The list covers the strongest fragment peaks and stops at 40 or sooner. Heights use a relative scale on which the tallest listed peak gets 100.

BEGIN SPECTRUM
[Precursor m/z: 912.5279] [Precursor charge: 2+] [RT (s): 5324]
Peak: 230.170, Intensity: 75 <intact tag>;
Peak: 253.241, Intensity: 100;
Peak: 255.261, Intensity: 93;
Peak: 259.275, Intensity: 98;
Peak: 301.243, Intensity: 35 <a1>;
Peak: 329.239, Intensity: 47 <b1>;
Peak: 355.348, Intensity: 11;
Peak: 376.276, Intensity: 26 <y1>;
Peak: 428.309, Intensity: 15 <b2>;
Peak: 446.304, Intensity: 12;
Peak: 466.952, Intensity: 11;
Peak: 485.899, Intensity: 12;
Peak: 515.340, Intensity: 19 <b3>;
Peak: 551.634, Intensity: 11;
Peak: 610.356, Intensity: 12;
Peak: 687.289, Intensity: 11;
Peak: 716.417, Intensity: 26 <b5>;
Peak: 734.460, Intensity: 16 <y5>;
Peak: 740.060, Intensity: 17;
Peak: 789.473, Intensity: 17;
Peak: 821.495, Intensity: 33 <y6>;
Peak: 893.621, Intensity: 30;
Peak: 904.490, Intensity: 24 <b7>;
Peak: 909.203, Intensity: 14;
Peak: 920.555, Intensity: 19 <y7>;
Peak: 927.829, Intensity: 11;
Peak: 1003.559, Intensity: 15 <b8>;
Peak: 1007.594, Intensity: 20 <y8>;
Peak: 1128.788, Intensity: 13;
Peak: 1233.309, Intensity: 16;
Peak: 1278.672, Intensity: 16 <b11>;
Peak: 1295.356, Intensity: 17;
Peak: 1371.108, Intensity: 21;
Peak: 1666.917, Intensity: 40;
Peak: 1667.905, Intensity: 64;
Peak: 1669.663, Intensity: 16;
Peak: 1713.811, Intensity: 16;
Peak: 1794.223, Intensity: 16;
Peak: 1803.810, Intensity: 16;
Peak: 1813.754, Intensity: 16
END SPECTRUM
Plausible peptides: {"(tmt)-VVSSNTSVSSTVAK(tmt)": "firm, 99%"}
Modifications: a TMT 6/10/11-plex tag on the N-terminus and a TMT 6/10/11-plex tag on K14 | Formula: C72[13C]8H140N18[15N]2O27 | Monoisotopic mass: 1823.0406 Da | Precursor mass error: +0.4 ppm | Share of listed intensity explained: 35% | Bond coverage: 10 of 13 | From protein: Coatomer subunit delta (MGAL_10B042941, A0A8B6E248) | Species: Mytilus galloprovincialis | Peptide ends: one end was not made by the enzyme

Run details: The biological material was derived from Mytilus galloprovincialis. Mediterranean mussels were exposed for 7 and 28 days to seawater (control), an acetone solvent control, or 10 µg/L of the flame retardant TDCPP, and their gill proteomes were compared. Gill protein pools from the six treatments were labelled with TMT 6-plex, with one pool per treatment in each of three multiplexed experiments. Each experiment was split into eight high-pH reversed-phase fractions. The sample: run type: fraction series; material: gills; mixed conditions: control, solvent control (acetone) and TDCPP 10 µg/L at 7 and 28 days; extract: high pH reversed-phase peptide fraction; fraction: fraction 6. Digestion was done with trypsin. The mass spectrometer was LTQ Orbitrap Elite.